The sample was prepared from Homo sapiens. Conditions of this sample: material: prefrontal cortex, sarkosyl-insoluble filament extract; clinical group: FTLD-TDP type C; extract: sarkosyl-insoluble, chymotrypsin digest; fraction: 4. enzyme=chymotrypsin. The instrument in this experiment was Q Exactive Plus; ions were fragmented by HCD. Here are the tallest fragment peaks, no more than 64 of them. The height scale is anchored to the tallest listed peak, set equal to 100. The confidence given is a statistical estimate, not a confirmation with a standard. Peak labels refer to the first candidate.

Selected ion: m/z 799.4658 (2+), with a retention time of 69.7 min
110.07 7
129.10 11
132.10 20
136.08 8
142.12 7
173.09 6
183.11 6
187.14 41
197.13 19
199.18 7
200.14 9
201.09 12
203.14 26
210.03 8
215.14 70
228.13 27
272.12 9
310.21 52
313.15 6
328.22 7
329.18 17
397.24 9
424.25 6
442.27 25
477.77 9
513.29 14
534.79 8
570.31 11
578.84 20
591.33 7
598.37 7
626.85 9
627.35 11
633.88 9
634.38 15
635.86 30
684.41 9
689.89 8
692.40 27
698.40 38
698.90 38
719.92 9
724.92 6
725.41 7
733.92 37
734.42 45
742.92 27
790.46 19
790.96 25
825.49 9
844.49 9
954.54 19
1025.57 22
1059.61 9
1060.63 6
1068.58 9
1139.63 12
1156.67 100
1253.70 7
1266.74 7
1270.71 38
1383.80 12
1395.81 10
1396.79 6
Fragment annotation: y1 = 132.10; TA internal = 173.09; a2 = 187.14; b2-H2O = 197.13; IN-CO internal = 200.14; AE internal = 201.09; y2 = 203.14; b2 = 215.14; IN internal = 228.13; AAE internal = 272.12; b3-H2O = 310.21; b3 = 328.22; TIN internal = 329.18; b4-H2O = 424.25; b4 = 442.27; y11^2 = 578.84; b11^2 = 598.37; y12-H2O^2 = 626.85; y12-H2O^2+i = 627.35; b12^2 = 633.88; y12^2 = 635.86; b13-NH3^2 = 689.89; y13^2 = 692.40; b13^2 = 698.40; b13^2+i = 698.90; b14-H2O^2 = 724.92; b14-NH3^2 = 725.41; b14^2 = 733.92; b14^2+i = 734.42; y14^2 = 742.92; parent-H2O^2 = 790.46; parent-H2O^2+i = 790.96; y8 = 844.49; y10 = 1059.61; y11 = 1156.67; b12 = 1266.74; y12 = 1270.71; y13 = 1383.80; b13 = 1395.81
Likeliest peptide: LTINPSKRITAAEAL
ID confidence: 0.70
Competing matches: LTINPAKRITASEAL (0.30)
Different peptides fit this precursor.
Neutral mass: 1596.917 Da